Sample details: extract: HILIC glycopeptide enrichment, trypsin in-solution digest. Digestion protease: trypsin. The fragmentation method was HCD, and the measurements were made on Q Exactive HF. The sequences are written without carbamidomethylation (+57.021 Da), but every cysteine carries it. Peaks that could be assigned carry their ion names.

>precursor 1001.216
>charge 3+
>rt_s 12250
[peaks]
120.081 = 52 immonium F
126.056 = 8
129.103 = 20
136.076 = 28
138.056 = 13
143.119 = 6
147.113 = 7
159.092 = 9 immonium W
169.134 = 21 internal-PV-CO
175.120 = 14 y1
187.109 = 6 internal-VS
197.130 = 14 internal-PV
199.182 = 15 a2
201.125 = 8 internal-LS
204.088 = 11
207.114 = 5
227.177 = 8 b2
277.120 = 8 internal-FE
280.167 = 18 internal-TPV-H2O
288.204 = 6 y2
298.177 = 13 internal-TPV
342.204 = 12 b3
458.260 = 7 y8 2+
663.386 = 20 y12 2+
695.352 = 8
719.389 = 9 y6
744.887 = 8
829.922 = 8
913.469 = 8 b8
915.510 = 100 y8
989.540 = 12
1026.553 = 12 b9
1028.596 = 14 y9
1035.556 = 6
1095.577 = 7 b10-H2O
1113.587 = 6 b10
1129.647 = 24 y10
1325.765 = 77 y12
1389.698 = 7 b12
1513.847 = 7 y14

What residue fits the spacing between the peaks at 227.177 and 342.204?
Gap 115.027: aspartate (D), residue mass 115.027.

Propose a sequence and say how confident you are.
LIDVQENTLSFEVSTPVTLPVGTWSLR (confidence 0.99)